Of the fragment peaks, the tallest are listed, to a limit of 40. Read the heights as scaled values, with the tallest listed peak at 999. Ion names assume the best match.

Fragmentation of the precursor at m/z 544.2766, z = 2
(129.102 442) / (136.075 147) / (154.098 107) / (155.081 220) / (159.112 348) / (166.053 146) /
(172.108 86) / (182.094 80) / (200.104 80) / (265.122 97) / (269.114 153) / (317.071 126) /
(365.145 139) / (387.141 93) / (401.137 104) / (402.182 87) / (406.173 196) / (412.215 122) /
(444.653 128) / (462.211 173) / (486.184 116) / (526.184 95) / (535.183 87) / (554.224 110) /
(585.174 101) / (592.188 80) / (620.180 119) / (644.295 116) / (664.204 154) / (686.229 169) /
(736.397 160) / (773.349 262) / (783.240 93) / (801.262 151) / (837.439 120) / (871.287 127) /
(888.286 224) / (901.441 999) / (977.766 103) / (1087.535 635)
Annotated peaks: 166.053 (y1 +M[+15.9949]) | 265.122 (y2 +V) | 402.182 (y3 +H) | 644.295 (y5 +IE) | 773.349 (y6 +E) | 901.441 (y7 +K) | 412.215 (b7 2+) | 159.112 (a2)
Best candidate: SVKEIEHVM[+15.9949] (almost certain, 99%)
Modified residues: oxidation on M9 | Calculated mass: 1086.5379 Da | Error: +0.6 ppm | Matched intensity: 31% | Backbone bonds with an ion: 6 of 8 | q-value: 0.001 | Taxon: Homo sapiens | Measured neutral mass: 1086.539 Da

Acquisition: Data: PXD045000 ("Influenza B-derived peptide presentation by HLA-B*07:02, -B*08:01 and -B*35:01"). The analysed material came from Homo sapiens. Conditions of this sample: strain: C1R.B*35:01; material: B-lymphoblastoid cells; genotype: transfected with HLA-B*35:01; treatment: uninfected; extract: HLA class I peptides immunopurified with W6/32 antibody; fraction: pool 5. Enzyme field: none; sample not digested. Instrument of acquisition: Q Exactive.